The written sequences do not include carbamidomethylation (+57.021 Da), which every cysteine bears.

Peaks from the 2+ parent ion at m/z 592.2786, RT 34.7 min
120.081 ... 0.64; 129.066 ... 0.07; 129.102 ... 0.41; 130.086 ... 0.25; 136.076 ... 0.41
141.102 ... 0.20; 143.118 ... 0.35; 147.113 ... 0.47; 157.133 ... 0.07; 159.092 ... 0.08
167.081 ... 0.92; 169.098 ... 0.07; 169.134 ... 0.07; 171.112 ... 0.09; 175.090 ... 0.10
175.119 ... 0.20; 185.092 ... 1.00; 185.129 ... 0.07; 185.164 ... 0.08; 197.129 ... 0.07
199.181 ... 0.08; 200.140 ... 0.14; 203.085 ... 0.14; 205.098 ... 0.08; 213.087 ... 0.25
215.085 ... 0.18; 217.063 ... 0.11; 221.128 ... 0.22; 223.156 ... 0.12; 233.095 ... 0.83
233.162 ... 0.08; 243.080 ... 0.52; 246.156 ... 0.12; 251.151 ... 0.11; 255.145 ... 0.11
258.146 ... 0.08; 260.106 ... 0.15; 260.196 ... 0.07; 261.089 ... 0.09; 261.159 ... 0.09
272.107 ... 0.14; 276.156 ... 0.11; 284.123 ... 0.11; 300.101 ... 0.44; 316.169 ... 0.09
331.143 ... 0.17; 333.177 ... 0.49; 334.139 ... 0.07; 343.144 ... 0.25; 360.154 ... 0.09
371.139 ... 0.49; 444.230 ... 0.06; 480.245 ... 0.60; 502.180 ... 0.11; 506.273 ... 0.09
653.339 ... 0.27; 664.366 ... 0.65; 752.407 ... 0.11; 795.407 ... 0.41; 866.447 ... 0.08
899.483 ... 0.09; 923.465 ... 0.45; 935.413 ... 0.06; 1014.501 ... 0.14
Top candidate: EMGAMALFGEK
Posterior probability: 0.99
Chemical formula: C51H82N12O16S2
Matched intensity: 56%
Bond coverage: 8 of 10
Stretches of unproven order: E1-M2, A6-L7
Ions assigned: 147.113: y1 +K, 276.156: y2 +E, 333.177: y3 +G, 480.245: y4 +F, 664.366: y6 +AL, 795.407: y7 +M, 866.447: y8 +A, 923.465: y9 +G, 261.089: b2 +EM, 129.102: y1-H2O, 130.086: y1-NH3, 258.146: y2-H2O, 243.080: b2-H2O, 300.101: b3-H2O, 371.139: b4-H2O, 502.180: b5-H2O, 233.095: a2, 129.066: GA internal, 157.133: AL-CO internal, 175.090: AM-CO internal, 185.129: AL internal, 203.085: AM internal, 205.098: FG internal, 260.106: MGA internal, 261.159: LF internal, 316.169: MAL internal, 331.143: GAMA internal, 334.139: FGE internal, 120.081: imm. F
Looks chimeric with: APDFVFYAPR/2 at m/z 591.80, with 169.098: b2, 175.119: y1, 284.123: b3, 506.273: y4, 653.339: y5, 752.407: y6, 899.483: y7, 1014.501: y8

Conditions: Protein cleavage by trypsin. Instrument = Q Exactive HF; fragmentation = HCD.